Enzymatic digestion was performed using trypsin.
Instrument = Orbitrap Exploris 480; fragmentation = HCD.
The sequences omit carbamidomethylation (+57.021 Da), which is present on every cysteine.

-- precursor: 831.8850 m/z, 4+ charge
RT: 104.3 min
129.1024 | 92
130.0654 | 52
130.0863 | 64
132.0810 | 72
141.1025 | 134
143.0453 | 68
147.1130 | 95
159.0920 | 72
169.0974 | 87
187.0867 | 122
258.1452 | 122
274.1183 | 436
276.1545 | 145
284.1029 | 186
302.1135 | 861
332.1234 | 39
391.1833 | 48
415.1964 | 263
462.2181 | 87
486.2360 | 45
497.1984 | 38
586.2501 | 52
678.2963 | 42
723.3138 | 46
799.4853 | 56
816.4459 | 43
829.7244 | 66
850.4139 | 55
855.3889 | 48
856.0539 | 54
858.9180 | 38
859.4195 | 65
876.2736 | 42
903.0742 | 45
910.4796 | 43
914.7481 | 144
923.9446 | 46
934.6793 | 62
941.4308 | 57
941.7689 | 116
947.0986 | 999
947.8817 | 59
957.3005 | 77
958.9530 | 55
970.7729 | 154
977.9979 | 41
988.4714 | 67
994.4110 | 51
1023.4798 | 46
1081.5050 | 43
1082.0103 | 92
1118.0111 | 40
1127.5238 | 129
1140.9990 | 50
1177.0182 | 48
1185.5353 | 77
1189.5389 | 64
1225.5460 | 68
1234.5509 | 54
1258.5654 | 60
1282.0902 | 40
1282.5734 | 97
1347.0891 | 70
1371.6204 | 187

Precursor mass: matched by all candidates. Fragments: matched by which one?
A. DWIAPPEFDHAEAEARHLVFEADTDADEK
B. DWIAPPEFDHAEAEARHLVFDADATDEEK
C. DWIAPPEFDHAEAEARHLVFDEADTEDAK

Answer: A

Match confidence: 99%
Marked peaks:
129.1024 → y1-H2O
130.0863 → y1-NH3
141.1025 → int. AP-CO
147.1130 → y1
159.0920 → Imm-W
169.0974 → int. AP
187.0867 → y3-H2O²⁺
258.1452 → y2-H2O
274.1183 → a2
276.1545 → y2
284.1029 → b2-H2O
302.1135 → b2
391.1833 → y3
415.1964 → b3
462.2181 → y4
486.2360 → b4
497.1984 → y9²⁺
586.2501 → int. PPEFD
678.2963 → y6
723.3138 → int. PPEFDH
850.4139 → y15-NH3²⁺
858.9180 → y15²⁺
859.4195 → y15²⁺ M+1
914.7481 → y24³⁺
947.0986 → y25³⁺
958.9530 → y17²⁺
970.7729 → y26³⁺
1023.4798 → y18²⁺
1127.5238 → y20²⁺
1258.5654 → y22²⁺
1371.6204 → y24²⁺